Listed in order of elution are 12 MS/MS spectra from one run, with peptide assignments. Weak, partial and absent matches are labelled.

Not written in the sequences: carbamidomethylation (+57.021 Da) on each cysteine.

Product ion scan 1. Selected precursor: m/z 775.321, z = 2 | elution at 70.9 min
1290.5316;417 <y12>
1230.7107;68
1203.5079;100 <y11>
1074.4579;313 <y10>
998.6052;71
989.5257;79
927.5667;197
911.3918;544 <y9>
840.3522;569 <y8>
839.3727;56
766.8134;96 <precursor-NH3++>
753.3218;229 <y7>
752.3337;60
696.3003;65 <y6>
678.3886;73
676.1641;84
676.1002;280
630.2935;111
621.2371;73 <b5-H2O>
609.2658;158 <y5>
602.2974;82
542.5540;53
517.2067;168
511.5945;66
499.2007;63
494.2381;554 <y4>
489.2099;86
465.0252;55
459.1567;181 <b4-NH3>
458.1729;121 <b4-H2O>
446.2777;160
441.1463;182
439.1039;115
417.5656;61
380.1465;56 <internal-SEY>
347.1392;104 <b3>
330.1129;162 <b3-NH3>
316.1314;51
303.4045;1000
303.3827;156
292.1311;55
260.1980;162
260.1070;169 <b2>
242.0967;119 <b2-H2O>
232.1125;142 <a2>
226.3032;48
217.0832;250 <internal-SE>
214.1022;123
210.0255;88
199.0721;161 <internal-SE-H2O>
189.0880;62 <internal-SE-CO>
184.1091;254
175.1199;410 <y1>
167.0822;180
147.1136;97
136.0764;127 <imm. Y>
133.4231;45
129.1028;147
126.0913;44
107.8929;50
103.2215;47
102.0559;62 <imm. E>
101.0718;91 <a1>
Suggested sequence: QMSEYASGSN[+0.9840]GFDR
P(correct): 99%
Not ruled out: none in contention

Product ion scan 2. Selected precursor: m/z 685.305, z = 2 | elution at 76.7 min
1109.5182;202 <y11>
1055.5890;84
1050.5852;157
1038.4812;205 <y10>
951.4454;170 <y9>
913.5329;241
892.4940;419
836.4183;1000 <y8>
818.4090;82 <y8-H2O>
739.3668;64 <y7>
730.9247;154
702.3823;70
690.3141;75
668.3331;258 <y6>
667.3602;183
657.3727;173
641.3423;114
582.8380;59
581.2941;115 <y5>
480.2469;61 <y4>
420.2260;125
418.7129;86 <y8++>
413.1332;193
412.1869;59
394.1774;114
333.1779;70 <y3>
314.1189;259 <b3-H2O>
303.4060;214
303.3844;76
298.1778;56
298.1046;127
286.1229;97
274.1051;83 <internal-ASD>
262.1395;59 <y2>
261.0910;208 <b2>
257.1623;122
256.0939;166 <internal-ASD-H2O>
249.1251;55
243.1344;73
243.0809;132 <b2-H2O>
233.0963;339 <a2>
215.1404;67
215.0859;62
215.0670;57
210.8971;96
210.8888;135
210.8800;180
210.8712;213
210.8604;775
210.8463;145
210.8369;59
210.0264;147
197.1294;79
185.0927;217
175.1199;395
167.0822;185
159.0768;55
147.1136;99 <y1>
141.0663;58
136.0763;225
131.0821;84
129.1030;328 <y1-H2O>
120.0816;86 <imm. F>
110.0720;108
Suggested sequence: EMASDPASTFADK
P(correct): 99%
Not ruled out: none in contention

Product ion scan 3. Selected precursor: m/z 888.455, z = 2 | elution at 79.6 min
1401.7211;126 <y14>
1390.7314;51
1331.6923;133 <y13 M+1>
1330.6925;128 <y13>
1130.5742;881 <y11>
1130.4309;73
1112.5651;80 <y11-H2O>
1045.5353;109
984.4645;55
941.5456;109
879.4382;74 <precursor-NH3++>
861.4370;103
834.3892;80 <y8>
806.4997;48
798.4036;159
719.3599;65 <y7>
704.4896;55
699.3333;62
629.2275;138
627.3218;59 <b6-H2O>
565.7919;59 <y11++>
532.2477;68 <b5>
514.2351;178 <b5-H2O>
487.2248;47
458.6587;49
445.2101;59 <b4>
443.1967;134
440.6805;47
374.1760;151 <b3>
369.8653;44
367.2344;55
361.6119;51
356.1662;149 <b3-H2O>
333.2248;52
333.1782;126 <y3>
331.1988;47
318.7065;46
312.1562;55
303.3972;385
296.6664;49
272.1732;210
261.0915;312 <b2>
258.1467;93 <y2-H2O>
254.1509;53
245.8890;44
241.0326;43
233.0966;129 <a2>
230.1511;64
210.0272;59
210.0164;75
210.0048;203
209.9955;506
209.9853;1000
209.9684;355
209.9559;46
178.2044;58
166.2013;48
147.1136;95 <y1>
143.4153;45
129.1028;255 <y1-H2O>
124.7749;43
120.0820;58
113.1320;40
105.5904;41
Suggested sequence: EMLASLPAKDEGTVGEK via the M+1 peak
P(correct): 99%
Not ruled out: none in contention

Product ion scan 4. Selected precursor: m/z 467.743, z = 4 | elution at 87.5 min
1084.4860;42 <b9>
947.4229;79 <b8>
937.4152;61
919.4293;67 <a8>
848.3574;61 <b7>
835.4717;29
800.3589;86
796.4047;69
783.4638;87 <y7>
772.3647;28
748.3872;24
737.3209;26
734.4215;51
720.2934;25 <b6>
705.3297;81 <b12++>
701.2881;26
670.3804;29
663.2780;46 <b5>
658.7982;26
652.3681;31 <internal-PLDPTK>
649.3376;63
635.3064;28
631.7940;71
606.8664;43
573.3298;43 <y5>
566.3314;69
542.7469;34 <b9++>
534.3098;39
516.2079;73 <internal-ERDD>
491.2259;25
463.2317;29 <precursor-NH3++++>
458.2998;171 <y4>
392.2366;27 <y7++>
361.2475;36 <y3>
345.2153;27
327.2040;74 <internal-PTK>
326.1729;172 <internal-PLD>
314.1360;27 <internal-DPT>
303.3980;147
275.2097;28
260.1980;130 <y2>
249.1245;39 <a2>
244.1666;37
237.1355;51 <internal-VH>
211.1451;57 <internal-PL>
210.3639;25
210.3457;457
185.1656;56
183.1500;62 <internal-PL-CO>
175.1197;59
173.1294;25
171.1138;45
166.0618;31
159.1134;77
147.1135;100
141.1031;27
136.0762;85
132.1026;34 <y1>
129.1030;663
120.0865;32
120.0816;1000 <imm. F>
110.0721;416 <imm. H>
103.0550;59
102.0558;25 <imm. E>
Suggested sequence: FERDDGQVHPLDPTKL via the M+1 peak
P(correct): 98%
Not ruled out: none in contention

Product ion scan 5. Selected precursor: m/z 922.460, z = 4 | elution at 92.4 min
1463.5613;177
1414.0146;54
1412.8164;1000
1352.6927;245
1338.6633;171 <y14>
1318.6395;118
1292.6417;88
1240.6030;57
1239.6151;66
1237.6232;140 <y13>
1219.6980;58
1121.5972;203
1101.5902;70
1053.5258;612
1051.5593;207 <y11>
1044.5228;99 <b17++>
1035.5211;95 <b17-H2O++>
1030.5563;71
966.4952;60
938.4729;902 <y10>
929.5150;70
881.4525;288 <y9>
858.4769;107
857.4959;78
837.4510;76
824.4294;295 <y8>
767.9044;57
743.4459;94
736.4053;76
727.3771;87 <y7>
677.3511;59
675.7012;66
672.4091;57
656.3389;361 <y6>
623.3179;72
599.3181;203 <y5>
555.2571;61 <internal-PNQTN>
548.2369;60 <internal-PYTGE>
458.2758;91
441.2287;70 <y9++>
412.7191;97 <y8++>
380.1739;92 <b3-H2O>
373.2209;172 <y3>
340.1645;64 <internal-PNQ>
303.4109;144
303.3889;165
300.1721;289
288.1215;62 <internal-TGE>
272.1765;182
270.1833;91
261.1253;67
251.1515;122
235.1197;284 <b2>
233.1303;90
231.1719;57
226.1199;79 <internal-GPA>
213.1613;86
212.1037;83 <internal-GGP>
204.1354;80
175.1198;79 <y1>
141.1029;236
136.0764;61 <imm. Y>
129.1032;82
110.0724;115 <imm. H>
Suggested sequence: HPYQEKEPLKPWPNQTNPYTGEIGGPAGPEPTR via the M+1 peak
P(correct): 65%
Not ruled out: HPYQEKEPLKPWPNQTN[+0.9840]PYTGEIGGPAGPEPTR - 10%; HPYQEKEPLKPWPN[+0.9840]QTNPYTGEIGGPAGPEPTR - 5%; anything else - 20%

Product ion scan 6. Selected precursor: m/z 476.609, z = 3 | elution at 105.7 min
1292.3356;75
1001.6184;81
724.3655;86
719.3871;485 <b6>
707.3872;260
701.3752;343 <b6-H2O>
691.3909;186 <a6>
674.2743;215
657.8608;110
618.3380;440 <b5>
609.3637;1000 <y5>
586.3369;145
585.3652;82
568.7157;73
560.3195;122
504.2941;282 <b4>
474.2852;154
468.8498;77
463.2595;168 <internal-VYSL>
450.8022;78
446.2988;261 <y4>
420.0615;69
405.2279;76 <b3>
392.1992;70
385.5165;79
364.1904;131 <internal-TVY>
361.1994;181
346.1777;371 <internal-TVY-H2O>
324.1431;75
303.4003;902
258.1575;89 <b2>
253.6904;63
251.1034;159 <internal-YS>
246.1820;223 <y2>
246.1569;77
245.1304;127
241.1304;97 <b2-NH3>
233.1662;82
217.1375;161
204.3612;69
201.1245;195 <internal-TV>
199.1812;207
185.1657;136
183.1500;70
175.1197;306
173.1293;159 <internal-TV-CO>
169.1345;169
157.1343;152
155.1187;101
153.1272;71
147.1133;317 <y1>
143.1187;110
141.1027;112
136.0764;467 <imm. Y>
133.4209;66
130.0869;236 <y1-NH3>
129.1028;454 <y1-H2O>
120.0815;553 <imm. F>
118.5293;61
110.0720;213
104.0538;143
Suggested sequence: TRFVNTVYSLVK via the M+1 peak
P(correct): 99%
Not ruled out: none in contention

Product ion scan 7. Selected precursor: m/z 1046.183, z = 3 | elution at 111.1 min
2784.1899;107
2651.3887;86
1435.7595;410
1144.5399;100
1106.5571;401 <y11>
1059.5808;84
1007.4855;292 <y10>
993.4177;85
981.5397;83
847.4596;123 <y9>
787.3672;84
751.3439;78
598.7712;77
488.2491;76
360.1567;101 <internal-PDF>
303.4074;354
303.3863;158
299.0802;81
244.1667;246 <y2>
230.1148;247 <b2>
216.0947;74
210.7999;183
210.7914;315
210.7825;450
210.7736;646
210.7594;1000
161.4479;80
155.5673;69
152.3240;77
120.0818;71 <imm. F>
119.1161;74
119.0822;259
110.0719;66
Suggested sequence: TQPDFTSPAANKDEDVSLIVCSSGTTGLPK via the M+1 peak
P(correct): 60%
Not ruled out: anything else - 40%

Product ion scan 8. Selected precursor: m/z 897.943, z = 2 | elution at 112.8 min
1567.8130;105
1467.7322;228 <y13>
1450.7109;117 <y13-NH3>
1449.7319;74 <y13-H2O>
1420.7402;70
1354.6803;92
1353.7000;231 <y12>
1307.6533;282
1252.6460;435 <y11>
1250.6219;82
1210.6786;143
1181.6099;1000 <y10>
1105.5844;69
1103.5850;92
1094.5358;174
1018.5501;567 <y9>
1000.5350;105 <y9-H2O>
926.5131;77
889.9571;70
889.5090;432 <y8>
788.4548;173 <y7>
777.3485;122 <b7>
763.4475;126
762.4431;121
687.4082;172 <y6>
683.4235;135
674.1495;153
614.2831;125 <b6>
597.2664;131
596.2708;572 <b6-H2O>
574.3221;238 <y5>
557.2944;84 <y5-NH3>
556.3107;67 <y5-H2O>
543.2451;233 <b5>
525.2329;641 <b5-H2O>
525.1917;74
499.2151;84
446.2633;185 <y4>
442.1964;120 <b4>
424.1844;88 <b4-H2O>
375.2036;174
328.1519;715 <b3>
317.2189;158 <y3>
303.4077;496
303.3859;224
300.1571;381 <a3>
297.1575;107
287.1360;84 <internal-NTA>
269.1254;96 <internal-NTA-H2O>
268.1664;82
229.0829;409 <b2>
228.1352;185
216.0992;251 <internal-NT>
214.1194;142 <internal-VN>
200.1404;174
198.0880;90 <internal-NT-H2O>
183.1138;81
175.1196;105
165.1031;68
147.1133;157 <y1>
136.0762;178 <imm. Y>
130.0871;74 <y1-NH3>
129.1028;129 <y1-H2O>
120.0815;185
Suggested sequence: [+27.9949]-EAVNTAYETTLQEGLK
P(correct): 90%
Not ruled out: none in contention

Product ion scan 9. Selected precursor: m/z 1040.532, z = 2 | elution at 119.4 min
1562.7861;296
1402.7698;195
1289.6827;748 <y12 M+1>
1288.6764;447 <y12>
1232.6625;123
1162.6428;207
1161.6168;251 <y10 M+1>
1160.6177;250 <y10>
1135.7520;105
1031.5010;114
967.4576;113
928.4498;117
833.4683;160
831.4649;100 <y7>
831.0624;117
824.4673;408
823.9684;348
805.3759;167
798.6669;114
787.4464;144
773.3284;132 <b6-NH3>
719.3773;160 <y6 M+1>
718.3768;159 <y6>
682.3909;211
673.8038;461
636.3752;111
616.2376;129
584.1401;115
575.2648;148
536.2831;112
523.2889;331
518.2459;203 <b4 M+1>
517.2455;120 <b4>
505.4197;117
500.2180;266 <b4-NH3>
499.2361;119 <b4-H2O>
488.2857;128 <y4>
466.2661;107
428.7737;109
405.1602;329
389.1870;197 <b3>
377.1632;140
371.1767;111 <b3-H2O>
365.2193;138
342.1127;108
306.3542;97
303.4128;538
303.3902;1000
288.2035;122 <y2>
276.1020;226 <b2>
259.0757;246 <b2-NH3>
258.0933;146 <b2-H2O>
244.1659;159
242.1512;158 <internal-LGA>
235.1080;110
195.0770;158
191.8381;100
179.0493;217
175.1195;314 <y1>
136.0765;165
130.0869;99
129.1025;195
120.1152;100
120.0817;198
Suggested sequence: QM[+15.9949]LQCLGATEVLTEAEIR via the M+2 peak
P(correct): 90%
Not ruled out: none in contention

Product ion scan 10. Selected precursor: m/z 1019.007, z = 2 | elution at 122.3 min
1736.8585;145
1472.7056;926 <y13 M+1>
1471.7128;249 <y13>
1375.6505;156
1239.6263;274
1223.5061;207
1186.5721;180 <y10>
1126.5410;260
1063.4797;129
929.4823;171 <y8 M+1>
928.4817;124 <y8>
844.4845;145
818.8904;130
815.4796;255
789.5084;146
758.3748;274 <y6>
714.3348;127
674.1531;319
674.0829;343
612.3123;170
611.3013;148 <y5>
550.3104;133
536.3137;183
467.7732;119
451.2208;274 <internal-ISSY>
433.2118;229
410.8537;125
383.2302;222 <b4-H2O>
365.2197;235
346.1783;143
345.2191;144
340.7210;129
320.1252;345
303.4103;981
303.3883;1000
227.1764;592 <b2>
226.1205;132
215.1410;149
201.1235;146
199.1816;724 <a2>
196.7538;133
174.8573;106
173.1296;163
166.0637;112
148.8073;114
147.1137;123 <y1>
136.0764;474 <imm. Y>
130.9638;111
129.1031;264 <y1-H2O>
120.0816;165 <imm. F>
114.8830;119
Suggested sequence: LISSYPSTEEGIFSDVYK via the M+2 peak
P(correct): 90%
Not ruled out: none in contention

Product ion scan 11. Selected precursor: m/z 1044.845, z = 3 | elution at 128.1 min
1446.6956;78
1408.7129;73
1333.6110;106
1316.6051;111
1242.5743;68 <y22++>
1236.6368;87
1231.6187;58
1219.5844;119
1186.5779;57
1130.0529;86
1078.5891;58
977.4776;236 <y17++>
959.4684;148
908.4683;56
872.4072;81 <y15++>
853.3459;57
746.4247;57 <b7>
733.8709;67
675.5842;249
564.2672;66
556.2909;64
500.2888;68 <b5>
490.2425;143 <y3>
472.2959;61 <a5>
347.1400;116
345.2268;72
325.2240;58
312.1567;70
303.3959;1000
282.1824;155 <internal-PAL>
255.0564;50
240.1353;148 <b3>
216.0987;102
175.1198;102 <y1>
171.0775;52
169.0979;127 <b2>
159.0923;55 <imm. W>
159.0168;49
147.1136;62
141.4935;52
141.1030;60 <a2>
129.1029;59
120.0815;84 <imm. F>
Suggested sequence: APALFFVSDNDPIGPPSSNQSVREDWER via the M+2 peak
P(correct): 85%
Not ruled out: anything else - 15%

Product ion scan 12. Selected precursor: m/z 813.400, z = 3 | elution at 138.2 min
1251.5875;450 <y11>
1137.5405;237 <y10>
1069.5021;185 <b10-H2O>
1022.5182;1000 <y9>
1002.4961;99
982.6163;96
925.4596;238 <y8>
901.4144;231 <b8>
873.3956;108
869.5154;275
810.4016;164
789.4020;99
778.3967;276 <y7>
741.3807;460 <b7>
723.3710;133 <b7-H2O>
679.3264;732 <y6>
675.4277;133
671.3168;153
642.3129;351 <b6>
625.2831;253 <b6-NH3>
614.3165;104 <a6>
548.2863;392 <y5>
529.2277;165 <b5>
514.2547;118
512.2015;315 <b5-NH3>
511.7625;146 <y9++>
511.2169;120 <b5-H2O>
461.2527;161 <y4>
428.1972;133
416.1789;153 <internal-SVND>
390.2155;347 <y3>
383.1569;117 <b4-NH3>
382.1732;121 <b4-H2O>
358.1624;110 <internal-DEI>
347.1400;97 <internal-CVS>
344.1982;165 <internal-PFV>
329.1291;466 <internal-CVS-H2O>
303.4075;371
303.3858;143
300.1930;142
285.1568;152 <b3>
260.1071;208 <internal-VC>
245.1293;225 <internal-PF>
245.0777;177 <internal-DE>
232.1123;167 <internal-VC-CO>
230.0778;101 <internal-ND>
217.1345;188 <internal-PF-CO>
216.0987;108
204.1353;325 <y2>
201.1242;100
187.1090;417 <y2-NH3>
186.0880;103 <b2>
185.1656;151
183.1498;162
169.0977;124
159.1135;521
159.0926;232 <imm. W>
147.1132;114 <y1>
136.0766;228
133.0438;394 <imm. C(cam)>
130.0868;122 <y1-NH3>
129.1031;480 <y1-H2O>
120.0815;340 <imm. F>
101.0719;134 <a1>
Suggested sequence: QGVDEIVCVSVNDPFVMSAWGK via the M+1 peak
P(correct): 90%
Not ruled out: none in contention

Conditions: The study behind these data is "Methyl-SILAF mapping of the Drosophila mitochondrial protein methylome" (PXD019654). Sampled organism(s): Drosophila melanogaster. The protease used was trypsin. Peptide fragmentation: HCD.